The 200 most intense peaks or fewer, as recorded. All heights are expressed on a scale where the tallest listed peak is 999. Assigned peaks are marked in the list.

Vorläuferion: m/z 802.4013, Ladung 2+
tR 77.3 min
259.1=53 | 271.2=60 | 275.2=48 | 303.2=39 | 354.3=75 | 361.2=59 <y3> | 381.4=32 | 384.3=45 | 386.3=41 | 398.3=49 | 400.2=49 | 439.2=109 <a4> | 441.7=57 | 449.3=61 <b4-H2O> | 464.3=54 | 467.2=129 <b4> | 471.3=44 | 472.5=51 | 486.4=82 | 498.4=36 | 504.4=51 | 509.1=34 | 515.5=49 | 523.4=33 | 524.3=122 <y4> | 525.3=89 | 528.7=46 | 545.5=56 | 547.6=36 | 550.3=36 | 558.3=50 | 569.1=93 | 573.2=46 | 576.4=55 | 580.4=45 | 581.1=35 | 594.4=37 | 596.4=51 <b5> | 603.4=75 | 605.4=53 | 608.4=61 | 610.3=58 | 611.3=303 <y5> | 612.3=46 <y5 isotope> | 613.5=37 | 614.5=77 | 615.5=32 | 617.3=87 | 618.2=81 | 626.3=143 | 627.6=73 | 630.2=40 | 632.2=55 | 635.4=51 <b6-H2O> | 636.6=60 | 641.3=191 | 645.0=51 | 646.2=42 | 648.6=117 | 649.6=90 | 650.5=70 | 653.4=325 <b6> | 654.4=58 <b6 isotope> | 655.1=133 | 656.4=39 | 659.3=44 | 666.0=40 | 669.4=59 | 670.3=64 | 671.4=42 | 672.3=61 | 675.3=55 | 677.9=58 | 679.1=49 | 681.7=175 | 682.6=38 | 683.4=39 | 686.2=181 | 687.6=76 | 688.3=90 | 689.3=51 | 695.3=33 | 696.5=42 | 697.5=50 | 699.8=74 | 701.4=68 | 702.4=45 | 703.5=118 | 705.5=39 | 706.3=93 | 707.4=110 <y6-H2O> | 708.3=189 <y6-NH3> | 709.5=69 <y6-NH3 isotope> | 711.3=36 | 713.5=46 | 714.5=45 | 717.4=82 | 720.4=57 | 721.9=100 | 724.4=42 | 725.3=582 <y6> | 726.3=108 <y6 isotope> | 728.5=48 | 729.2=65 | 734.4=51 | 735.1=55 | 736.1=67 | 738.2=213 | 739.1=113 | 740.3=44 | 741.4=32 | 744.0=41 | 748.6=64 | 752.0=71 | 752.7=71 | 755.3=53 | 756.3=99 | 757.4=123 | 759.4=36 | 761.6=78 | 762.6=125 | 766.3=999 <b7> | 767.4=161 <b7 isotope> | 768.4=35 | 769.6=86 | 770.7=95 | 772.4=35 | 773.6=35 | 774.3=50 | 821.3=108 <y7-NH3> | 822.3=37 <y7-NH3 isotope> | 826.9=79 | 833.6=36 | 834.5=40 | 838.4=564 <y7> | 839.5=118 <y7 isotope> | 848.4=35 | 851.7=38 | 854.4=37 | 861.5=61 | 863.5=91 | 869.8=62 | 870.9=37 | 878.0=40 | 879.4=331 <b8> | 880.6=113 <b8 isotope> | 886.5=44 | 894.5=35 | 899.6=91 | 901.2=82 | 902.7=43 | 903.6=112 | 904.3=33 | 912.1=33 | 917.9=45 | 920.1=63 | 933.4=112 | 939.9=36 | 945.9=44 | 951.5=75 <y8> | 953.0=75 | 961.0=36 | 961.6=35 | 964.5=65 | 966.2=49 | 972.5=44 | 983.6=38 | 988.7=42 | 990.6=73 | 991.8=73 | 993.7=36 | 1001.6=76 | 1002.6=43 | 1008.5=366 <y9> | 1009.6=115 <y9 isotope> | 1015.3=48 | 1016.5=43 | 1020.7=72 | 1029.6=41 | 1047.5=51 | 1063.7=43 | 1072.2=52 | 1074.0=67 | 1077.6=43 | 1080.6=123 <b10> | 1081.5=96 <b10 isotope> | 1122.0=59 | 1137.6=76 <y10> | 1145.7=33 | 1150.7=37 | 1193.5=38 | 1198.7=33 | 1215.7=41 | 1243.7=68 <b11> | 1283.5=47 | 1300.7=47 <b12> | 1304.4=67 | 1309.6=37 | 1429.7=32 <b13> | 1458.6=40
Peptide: (pyro)-QLELEGLLNSYGER - confident, 99%
Modified residues: cyclisation to pyroglutamate on the N-terminus | Formula: C70H110N18O25 | Precursor error: -0.6 ppm | Cleavages seen: 10 of 13 | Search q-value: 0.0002

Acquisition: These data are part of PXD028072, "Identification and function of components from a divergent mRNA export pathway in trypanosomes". The specimen is from Trypanosoma cruzi Dm28c. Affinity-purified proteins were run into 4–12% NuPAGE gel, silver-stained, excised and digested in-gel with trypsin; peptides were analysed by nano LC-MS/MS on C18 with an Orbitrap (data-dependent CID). Conditions of this sample: strain: Dm28c; genotype: wild type. Peptides were produced with trypsin as the protease. Instrument: LTQ Orbitrap XL ETD. The fragment scans are low resolution (about ±0.5 m/z).